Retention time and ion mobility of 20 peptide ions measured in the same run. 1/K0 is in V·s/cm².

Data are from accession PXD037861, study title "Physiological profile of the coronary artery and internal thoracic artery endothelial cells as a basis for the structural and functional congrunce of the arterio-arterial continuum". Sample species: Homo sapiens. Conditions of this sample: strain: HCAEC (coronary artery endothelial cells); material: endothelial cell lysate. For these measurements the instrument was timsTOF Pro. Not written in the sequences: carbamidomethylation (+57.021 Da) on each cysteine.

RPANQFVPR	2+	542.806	10.0	0.872
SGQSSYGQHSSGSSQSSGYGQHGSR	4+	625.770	6.5	0.927
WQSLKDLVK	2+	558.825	21.7	0.919
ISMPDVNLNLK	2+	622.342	28.9	0.947
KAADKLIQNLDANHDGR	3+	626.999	13.4	0.934
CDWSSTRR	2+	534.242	7.8	0.863
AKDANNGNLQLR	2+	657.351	8.9	0.965
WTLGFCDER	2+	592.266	26.0	0.919
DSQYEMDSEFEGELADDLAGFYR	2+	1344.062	44.3	1.273
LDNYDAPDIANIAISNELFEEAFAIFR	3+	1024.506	47.4	1.181
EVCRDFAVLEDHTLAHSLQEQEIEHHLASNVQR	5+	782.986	28.6	1.000
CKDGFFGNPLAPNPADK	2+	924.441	23.8	1.156
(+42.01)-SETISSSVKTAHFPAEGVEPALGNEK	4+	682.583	24.5	0.987
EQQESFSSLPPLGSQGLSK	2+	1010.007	26.8	1.199
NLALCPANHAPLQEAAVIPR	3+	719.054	26.5	1.015
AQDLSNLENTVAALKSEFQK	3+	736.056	39.0	1.012
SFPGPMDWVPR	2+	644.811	33.1	0.935
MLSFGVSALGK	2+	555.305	28.1	0.900
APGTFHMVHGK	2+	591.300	9.3	0.929
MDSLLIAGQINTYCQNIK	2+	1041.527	31.9	1.248